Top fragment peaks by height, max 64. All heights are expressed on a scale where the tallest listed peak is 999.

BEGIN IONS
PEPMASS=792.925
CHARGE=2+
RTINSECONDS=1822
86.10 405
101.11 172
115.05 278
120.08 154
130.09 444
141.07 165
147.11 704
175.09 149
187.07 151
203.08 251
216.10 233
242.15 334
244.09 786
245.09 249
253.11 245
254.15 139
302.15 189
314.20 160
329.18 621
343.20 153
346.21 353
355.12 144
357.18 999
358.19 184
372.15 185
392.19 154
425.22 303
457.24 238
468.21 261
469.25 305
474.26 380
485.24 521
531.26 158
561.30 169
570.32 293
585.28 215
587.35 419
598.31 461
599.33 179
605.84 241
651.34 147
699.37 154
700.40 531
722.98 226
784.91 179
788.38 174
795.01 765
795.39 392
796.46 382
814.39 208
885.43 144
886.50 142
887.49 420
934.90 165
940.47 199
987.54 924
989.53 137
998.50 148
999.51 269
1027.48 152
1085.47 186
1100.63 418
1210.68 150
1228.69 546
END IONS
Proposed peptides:
1. GGEIQITDALLQQAK: confident, 99%
Modifications: none
Elemental formula: C68H117N19O24
Monoisotopic mass: 1583.8519 Da
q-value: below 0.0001
Source protein: UTP--glucose-1-phosphate uridylyltransferase (galU, Q88GA4)
Organism: Pseudomonas putida
Observed mass: 1583.835 Da
What each peak is:
346.21  y3
474.26  y4
587.35  y5
886.50  y8
987.54  y9
1100.63  y10
1228.69  y11
115.05  b2
244.09  b3
357.18  b4
485.24  b5
598.31  b6
699.37  b7
814.39  b8
885.43  b9
998.50  b10
329.18  y3-NH3
457.24  y4-NH3
570.32  y5-NH3
1210.68  y11-H2O
605.84  y11-H2O²⁺
468.21  b5-NH3
216.10  a3
187.07  internal GE
343.20  internal QIT
86.10  immonium L/I
101.11  immonium K

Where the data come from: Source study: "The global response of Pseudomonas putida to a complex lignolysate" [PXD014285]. The sample derives from Pseudomonas putida KT2440. Cell pellet proteins extracted, quantified by BioRad DC assay, reduced, alkylated, trypsin digested; 20 ug peptides analysed on Agilent 1290 UHPLC coupled to 6550 iFunnel Q-TOF. Conditions of this sample: strain: KT2440; material: cell pellet; time: 10 hours. Proteolytic enzyme: trypsin. The instrument was 6550 iFunnel Q-TOF LC/MS.